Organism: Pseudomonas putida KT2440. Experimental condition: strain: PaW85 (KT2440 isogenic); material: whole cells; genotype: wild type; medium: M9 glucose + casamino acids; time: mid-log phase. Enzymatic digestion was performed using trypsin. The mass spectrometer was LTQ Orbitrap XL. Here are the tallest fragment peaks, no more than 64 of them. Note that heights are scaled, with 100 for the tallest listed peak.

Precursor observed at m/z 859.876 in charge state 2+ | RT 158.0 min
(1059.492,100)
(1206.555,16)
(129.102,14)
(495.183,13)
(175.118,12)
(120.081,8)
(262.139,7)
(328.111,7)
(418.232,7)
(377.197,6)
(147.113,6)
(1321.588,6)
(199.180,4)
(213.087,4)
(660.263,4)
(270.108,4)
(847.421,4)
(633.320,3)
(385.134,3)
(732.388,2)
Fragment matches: 120.08 is immonium F | 175.12 is y(1) | 213.09 is internal-PD | 270.11 is internal-GPD | 328.11 is internal-PDD | 385.13 is internal-GPDD | 495.18 is b(6)-H2O | 633.32 is y(5) | 660.26 is b(7) | 732.39 is y(6) | 847.42 is y(7) | 1059.49 is y(9) | 1206.56 is y(10) | 1321.59 is y(11)
Peptide candidates:
1. AGGPDDFPDDVEELSR (probable, 90%)
Elemental formula: C72H107N19O30 | Calculated mass: 1717.7431 Da | Share of listed intensity explained: 80% | Bond coverage: 7 of 15 | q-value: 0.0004